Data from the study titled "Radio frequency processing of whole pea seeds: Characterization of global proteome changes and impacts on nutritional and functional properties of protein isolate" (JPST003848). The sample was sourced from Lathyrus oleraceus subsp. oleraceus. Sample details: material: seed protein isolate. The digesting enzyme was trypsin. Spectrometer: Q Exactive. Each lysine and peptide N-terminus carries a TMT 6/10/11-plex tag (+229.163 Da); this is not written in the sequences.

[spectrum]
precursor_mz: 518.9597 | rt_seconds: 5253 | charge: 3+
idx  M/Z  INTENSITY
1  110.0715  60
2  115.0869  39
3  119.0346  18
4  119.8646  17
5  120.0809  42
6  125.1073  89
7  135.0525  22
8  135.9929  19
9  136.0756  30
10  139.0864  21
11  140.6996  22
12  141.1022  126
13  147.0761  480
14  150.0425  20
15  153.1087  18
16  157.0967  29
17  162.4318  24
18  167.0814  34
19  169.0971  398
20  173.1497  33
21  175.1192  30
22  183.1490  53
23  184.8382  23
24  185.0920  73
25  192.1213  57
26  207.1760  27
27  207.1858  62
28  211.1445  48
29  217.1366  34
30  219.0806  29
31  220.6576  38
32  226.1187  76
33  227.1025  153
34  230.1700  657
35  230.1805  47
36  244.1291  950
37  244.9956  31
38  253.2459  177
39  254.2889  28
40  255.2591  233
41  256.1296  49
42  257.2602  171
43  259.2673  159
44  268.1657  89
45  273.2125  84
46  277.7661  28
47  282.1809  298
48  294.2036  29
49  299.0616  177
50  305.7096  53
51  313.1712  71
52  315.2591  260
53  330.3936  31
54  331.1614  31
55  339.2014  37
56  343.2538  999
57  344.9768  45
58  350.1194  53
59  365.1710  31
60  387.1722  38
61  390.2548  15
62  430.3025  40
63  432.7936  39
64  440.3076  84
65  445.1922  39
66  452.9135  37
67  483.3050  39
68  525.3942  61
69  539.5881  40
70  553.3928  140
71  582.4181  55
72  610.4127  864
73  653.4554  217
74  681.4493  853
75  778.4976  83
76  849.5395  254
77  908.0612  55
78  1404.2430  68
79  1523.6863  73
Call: LPLGAPALMMSPQ
Chance of being right: 99%
PTMs: only the fixed ones
Formula: C67[13C]4H120N15[15N]O18S2
Monoisotopic mass: 1553.8512 Da
Error: +3.9 ppm
Explained intensity: 74%
Bonds covered: 10 of 12
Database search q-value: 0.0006
Organism: Pisum sativum
Measured neutral mass: 1553.857 Da
Cleavage: one end was not made by the enzyme
Residues whose order the peaks leave open: L8-M10
Peak annotations:
343.2538  b1
244.1291  y2
610.4127  b4
681.4493  b5
230.1700  tag ion
147.0761  y1
169.0971  internal-AP
282.1809  internal-PAL
315.2591  a1
849.5395  b7
653.4554  a5
227.1025  y2-17
553.3928  b3
141.1022  internal-AP-28
268.1657  internal-PLG
440.3076  b2
778.4976  b6
226.1187  y2-18
185.0920  internal-SP
525.3942  a3
582.4181  a4
183.1490  internal-PL-28
350.1194  internal-MMS
211.1445  internal-PL
339.2014  internal-PLGA
167.0814  internal-SP-18
331.1614  y3
157.0967  internal-SP-28
219.0806  internal-MS